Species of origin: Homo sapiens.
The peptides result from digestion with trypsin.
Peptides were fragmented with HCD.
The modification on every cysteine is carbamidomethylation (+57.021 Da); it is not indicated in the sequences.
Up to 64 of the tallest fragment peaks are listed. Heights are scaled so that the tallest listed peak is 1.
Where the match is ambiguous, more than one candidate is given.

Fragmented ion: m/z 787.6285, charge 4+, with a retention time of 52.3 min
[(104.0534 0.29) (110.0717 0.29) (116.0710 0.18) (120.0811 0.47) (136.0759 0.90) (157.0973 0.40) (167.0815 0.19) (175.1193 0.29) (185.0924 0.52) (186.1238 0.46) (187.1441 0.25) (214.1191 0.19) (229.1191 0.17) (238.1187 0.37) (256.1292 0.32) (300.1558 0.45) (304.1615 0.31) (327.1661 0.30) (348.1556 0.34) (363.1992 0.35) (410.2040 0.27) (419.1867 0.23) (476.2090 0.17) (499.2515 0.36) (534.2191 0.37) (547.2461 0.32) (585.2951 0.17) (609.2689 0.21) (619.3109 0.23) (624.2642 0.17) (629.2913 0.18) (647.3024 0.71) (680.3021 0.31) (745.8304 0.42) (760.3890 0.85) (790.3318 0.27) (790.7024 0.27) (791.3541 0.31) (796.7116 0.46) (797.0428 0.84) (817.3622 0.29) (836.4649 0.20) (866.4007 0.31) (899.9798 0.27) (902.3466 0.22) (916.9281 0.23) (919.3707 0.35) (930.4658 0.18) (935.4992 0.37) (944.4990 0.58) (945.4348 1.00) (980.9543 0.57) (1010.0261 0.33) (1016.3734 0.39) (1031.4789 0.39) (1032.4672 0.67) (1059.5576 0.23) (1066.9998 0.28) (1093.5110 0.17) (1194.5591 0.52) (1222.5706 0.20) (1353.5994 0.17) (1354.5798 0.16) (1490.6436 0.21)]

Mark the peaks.
y1 = 175.12; y3 = 363.20; y5 = 609.27; y6 = 680.30; y7 = 817.36; y9 = 1093.51; y11 = 1353.60; y12 = 1490.64; y12²⁺ = 745.83; y15²⁺ = 866.40; y16²⁺ = 916.93; y17²⁺ = 945.43; y18²⁺ = 980.95; y19²⁺ = 1031.48; y20²⁺ = 1067.00; y23²⁺ = 1194.56; y23³⁺ = 796.71; b2 = 185.09; b3 = 348.16; b5 = 534.22; b6 = 647.30; b7 = 760.39; b2-H2O = 167.08; b6-H2O = 629.29; a2 = 157.10; a6 = 619.31; internal-DI = 229.12; internal-PSA-H2O = 238.12; internal-PSA = 256.13; internal-ADI = 300.16; internal-PSAA = 327.17; internal-PSAATA = 499.25; imm(M) = 104.05; imm(H) = 110.07; imm(Y) = 136.08; y23³⁺+i = 797.04

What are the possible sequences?
SPYADIIPSAATAGTGAIHMEYLHAMDSTR [high]

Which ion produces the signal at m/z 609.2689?
Ion: y5. m/z: 609.2689. Corresponds to the last 5 residues (MDSTR), charge 1+.